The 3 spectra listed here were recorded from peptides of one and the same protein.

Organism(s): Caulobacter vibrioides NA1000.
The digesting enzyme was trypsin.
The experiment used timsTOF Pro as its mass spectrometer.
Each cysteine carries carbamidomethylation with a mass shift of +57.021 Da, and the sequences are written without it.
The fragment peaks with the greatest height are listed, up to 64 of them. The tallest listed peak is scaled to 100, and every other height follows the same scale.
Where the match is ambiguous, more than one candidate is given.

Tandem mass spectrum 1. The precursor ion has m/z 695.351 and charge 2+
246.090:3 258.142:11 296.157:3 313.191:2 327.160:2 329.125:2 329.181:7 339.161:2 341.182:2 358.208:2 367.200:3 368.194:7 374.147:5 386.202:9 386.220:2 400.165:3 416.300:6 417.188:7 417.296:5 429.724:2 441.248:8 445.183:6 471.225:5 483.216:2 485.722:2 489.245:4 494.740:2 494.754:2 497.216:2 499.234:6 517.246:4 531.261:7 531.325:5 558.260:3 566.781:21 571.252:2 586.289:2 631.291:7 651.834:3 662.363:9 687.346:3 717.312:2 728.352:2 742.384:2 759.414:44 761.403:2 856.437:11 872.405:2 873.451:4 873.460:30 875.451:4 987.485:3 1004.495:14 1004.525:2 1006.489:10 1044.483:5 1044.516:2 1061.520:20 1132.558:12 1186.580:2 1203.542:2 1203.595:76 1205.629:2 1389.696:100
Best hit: SVAAGMNPMDLKR
Assignment confidence: near certain, 99%
Peaks accounted for:
  416.300 y(3) +LKR
  531.325 y(4) +D
  662.363 y(5) +M
  759.414 y(6) +P
  873.460 y(7) +N
  1004.495 y(8) +M
  1061.520 y(9) +G
  531.261 y(9)++
  1132.558 y(10) +A
  566.781 y(10)++
  1203.595 y(11) +A
  651.834 y(12)++ +V
  258.142 b(3) +SVA
  329.181 b(4) +A
  386.202 b(5) +G
  517.246 b(6) +M
  631.291 b(7) +N
  742.384 y(6)-NH3
  856.437 y(7)-NH3
  987.485 y(8)-NH3
  1044.483 y(9)-NH3
  1186.580 y(11)-NH3
  368.194 b(5)-H2O
  499.234 b(6)-H2O
  358.208 a(5)
  489.245 a(6)
  1389.696 precursor
  246.090 internal-MN
  374.147 internal-AGMN
  400.165 internal-GMNP

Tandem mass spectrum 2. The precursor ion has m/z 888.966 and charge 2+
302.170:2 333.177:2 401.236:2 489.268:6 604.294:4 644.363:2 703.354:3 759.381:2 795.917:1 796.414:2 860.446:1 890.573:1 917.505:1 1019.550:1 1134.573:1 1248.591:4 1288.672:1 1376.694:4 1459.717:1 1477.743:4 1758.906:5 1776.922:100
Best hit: VSITKDDTTIVDGVGEK
Assignment confidence: near certain, 99%
Peaks accounted for:
  333.177 y(3) +GEK
  489.268 y(5) +GV
  604.294 y(6) +D
  703.354 y(7) +V
  917.505 y(9) +TI
  1248.591 y(12) +DDT
  1376.694 y(13) +K
  1477.743 y(14) +T
  795.917 y(15)++ +I
  401.236 b(4)
  644.363 b(6) +KD
  759.381 b(7) +D
  860.446 b(8) +T
  1288.672 b(12)
  1459.717 y(14)-H2O
  1776.922 precursor
  302.170 internal-SIT
  796.414 y(15)++ 13C

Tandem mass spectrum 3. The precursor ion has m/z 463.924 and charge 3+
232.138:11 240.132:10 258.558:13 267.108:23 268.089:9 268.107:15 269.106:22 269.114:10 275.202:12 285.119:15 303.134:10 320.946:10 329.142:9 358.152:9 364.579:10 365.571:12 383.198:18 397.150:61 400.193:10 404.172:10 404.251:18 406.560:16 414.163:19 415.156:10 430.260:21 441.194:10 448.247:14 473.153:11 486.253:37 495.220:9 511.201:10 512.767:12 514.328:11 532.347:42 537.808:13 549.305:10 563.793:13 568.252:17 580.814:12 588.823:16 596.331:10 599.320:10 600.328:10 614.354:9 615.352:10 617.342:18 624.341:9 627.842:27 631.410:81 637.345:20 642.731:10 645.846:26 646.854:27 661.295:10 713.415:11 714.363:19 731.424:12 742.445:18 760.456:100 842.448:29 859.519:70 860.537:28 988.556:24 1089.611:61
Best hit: VGGSTEVEVKEKK
Assignment confidence: near certain, 99%
Peaks accounted for:
  404.251 y(3) +EKK
  532.347 y(4) +K
  631.410 y(5) +V
  760.456 y(6) +E
  859.519 y(7) +V
  430.260 y(7)++
  988.556 y(8) +E
  1089.611 y(9) +T
  588.823 y(10)++ +S
  617.342 y(11)++ +G
  645.846 y(12)++ +G
  514.328 y(4)-H2O
  742.445 y(6)-H2O
  637.345 y(12)-NH3++
  486.253 internal-EVKE

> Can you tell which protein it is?
Chaperonin GroEL (groEL, B8H163).

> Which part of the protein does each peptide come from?
SVAAGMNPMDLKR (106-118), VSITKDDTTIVDGVGEK (323-339), VGGSTEVEVKEKK (381-393).

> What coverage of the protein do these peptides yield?
That is 43 of 547 residues, so 8%.